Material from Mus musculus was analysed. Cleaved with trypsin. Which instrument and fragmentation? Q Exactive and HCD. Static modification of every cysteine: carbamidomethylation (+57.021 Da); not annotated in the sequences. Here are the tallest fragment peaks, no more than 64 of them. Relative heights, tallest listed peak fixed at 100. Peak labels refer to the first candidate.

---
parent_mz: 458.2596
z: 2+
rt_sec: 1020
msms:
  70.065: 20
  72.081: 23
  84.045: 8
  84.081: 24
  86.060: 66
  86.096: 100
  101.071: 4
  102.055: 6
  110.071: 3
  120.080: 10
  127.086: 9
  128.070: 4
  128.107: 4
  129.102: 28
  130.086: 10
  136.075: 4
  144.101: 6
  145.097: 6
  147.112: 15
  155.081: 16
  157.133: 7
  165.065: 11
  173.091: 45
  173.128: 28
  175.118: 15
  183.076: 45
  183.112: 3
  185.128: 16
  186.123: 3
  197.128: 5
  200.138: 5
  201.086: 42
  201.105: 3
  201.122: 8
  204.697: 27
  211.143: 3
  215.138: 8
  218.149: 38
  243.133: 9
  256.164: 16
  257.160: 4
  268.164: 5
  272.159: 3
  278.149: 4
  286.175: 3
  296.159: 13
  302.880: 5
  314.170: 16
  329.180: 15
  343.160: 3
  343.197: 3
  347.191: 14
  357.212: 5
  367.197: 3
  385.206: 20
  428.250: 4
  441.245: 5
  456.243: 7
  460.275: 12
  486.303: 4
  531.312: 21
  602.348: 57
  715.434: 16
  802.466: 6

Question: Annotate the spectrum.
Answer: immonium E-H2O (84.045), immonium K-NH3 (84.081), a1 (86.060), immonium L/I (86.096), immonium E (102.055), y1-H2O (129.102), y1-NH3 (130.086), y1 (147.112), int IA-CO (157.133), a2 (173.091), b2-H2O (183.076), int IA (185.128), y2-H2O (200.138), b2 (201.086), y2-NH3 (201.122), int LE-CO (215.138), y2 (218.149), int LE (243.133), int IAA (256.164), int SIA (272.159), a3 (286.175), b3-H2O (296.159), b3 (314.170), y3-H2O (329.180), int SIAA (343.197), y3 (347.191), a4 (357.212), b4-H2O (367.197), b4 (385.206), a5 (428.250), b5 (456.243), y4 (460.275), y5 (531.312), y6 (602.348), y7 (715.434), y8 (802.466)

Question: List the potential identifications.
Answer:
1) (ac)-ASIAALEAK - 90%

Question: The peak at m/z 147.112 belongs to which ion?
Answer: For m/z 147.112, the assignment is y1: the last residue (K), charge 1+.

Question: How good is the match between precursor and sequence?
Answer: m/z calculated: 458.2609. Resulting error: -2.9 ppm.